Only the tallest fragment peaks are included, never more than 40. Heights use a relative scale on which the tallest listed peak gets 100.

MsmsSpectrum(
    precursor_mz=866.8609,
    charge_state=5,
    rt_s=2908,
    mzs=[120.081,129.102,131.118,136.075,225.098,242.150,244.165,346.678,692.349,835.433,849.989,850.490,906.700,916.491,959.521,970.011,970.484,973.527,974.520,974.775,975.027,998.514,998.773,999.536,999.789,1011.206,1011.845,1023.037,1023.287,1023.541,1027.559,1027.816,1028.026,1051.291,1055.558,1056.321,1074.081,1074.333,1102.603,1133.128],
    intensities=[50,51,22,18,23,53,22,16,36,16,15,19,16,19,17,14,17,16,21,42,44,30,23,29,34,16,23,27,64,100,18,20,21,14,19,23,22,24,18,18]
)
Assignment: LQVDVDVRNLFPATEKLDGCTVSMALYDAAGKLVEPVKPK (about even, 60%)
Neutral mass: 4329.268 Da
Assignments:
F immonium: 120.08
y1-H2O: 129.10
Y immonium: 136.08
b2: 242.15
y2: 244.17
y16++: 849.99
y16++ isotope: 850.49
y29+++: 1011.21
b18++: 1027.56

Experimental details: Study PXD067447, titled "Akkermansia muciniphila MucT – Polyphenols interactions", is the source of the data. Species of origin: Akkermansia muciniphila ATCC BAA-835. Sample details: strain: MucT (ATCC BAA-835); material: cells; medium: basal medium; treatment: vehicle control; time: 21 h. Protein digestion was performed with trypsin. Data were collected with HCD fragmentation on Orbitrap Exploris 480.